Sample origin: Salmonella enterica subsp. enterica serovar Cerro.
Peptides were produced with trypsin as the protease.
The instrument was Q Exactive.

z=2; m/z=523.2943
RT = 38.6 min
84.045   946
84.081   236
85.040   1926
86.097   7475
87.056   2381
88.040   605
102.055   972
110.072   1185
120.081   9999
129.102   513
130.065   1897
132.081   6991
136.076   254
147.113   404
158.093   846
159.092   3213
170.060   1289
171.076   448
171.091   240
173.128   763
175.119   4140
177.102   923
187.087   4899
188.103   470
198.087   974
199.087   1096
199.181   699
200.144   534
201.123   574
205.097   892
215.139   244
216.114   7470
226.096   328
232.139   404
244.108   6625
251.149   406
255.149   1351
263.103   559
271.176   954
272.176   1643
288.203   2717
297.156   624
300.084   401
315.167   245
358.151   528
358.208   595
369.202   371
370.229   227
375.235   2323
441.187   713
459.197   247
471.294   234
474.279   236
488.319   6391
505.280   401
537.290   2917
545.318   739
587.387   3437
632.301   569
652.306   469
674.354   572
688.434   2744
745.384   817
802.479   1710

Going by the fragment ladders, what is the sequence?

The precursor m/z of 523.2943 at charge 2+ translates to a neutral mass of 1044.574 Da.

The y ladder begins at 19.018 (water plus a proton) and is read from the C-terminus:
y1 175.119: +156.101 = R
y2 288.203: +113.084 = L/I
y3 375.235: +87.032 = S
y4 488.319: +113.084 = L/I
y5 587.387: +99.068 = V
y6 688.434: +101.047 = T
y7 802.479: +114.045 = N
Subtract the last y ion from the whole peptide (MH+): 243.10 = perhaps D + K, or D + Q, or E + N, or G + W (order unknown)

Starting from a proton (1.007), the b series reads from the N-terminus:
b2 244.108: +243.101 = perhaps D + Q, or E + N, or G + W (order unknown)
b3 358.151: +114.043 = N
b4 459.197: +101.046 = T

From these steps alone: [gap 243.101]NTVLSLR. I and L are not distinguished.

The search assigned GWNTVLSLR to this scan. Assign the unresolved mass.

- GW: calculated 243.101, observed 243.101
Total: 1044.572 Da calculated, 1044.574 Da from the precursor.

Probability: 99%
Peak assignments: y1 +R = 175.119; y2 +L = 288.203; y3 +S = 375.235; y4 +L = 488.319; y5 +V = 587.387; y6 +T = 688.434; y7 +N = 802.479; b2 +GW = 244.108; b3 +N = 358.151; b4 +T = 459.197; y1-NH3 = 158.093; y2-NH3 = 271.176; y3-NH3 = 358.208; y4-NH3 = 471.294; b2-H2O = 226.096; b4-H2O = 441.187; a2 = 216.114; internal-TV-CO = 173.128; internal-TV = 201.123; internal-NTV-H2O = 297.156; internal-NTV = 315.167; imm L/I = 86.097; imm N = 87.056; imm W = 159.092